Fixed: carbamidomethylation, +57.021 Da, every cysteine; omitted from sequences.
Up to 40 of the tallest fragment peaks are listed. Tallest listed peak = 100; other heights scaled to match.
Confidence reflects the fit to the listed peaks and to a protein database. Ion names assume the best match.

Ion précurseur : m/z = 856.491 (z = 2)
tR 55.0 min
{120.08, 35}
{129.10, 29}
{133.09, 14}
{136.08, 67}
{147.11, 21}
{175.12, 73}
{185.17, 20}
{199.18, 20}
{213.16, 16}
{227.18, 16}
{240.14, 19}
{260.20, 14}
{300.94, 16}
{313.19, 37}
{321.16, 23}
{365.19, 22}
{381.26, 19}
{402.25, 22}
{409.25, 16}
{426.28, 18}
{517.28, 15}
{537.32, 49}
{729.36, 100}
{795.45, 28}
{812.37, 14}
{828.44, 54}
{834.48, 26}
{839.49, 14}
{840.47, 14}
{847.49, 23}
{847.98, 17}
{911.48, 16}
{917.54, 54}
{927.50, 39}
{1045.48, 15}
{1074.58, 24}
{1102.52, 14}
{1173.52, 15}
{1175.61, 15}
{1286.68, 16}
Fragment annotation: 175.12 -> y1; 917.54 -> y8; 537.32 -> y9^2+; 795.45 -> b7; 321.16 -> y2-17; 1286.68 -> y11-17; 847.49 -> parent-18^2+; 847.98 -> parent-17^2+; 136.08 -> immonium Y
ID: [-17.0265]-QLAITERPGLQALYR
Reliability: possible
Observed mass: 1710.967 Da

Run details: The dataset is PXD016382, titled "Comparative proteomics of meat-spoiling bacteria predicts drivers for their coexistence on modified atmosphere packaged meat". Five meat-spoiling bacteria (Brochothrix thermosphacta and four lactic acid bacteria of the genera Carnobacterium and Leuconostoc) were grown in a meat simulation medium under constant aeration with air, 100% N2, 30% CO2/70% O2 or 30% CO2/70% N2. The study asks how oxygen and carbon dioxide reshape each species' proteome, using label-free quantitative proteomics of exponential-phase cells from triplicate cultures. Digestion: trypsin. Note that the data were acquired on Q Exactive HF-X with HCD fragmentation.